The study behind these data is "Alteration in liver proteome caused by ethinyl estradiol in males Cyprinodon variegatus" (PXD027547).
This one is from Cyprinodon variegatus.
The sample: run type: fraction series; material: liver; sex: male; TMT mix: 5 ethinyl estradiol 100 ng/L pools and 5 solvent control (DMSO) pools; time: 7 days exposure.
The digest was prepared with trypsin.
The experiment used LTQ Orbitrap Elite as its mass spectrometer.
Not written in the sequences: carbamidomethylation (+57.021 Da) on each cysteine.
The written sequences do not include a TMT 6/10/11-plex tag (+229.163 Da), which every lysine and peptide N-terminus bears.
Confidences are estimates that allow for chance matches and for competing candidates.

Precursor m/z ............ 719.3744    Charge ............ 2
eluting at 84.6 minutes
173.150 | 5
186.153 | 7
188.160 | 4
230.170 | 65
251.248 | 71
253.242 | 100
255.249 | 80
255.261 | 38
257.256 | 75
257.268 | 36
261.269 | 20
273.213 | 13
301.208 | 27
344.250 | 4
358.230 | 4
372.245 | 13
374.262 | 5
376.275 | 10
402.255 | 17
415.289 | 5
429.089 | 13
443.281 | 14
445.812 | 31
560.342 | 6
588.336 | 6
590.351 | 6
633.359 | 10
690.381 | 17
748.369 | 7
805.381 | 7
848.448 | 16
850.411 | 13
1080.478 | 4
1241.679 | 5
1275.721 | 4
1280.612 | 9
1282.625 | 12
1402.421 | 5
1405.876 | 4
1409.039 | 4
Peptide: ATWCGPCK
Match probability: 99%
Modified residues: only the fixed ones
Elemental formula: C57[13C]8H102N14[15N]2O16S2
Calculated mass: 1436.7310 Da
Precursor error: +2.2 ppm
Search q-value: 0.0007
Order taken from the database: P6-C7
Peak annotations: 376.28 y1+; 633.36 y3+; 690.38 y4+; 850.41 y5+; 301.21 b1+; 402.26 b2+; 588.34 b3+; 748.37 b4+; 805.38 b5+; 273.21 a1+; 374.26 a2+; 560.34 a3+; 230.17 intact tag